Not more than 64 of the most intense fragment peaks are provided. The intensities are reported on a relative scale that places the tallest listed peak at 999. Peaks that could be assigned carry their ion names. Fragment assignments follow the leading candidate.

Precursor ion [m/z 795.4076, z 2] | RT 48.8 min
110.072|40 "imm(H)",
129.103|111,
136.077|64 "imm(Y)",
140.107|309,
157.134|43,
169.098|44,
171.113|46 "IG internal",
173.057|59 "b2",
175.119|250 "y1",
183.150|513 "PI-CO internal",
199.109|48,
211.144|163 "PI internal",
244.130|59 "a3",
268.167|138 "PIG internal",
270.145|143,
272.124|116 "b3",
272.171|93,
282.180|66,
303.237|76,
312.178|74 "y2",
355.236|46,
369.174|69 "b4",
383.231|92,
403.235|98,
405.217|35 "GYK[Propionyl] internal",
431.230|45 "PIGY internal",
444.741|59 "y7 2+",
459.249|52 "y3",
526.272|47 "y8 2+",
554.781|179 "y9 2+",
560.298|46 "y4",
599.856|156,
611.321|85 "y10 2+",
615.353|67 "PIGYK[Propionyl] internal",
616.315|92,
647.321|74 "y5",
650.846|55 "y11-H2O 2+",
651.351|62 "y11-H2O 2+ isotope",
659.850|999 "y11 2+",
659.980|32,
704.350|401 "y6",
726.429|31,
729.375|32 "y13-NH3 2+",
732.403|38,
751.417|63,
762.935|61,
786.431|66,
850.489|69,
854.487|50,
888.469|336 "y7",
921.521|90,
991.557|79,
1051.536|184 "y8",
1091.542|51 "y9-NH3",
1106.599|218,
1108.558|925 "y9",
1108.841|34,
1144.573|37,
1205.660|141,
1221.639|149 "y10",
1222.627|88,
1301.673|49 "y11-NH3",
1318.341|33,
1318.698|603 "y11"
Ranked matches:
- DGVPIGYK[Propionyl]GSTFHR | 90%
Modified residues: propionylation on K8
Elemental formula: C72H108N20O21
Precursor error: +0.5 ppm
Backbone bonds with an ion: 12 of 13
Protein match: Peptidyl-prolyl cis-trans isomerase H (PPIH, O43447)
Location: 54-67
Species: Homo sapiens
Measured neutral mass: 1588.801 Da

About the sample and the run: This one is from Homo sapiens. Recorded for this sample: strain: U2OS; material: cells (histone gel bands from total extract). Proteolysis: trypsin. Which instrument and fragmentation? Q Exactive HF and HCD.